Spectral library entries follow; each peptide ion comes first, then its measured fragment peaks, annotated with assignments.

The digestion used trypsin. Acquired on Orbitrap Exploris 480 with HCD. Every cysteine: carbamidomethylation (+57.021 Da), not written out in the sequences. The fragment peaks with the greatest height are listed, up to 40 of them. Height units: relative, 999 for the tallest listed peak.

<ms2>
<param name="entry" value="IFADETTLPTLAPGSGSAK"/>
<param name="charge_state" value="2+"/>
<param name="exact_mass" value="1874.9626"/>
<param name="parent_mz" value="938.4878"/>
<mz>101.07 120.08 129.10 136.08 175.12 230.11 233.16 261.16 334.14 441.17 447.22 463.18 546.22 576.27 603.31 613.30 631.30 674.34 742.34 760.35 778.36 787.43 788.40 802.39 855.42 873.43 888.47 891.45 916.41 920.45 967.52 985.53 1098.61 1199.66 1300.72 1301.69 1429.78 1430.76 1484.60 1615.80</mz>
<rel>24 57 28 39 50 23 65 76 28 29 38 41 24 26 392 31 31 125 86 117 53 60 26 27 40 77 32 46 24 25 42 999 130 124 81 47 26 26 26 30</rel>
<ion>"" "imm F" "y1-18" "" "" "" "a2" "b2" "internal FAD" "" "b4" "internal FADE" "" "b5" "y7" "" "" "y8" "" "b7-18" "b7" "y9" "" "" "" "b8-18" "y10" "b8" "" "" "y11-18" "y11" "y12" "y13" "y14" "" "" "" "" "y17"</ion>
</ms2>
Certainty: 99%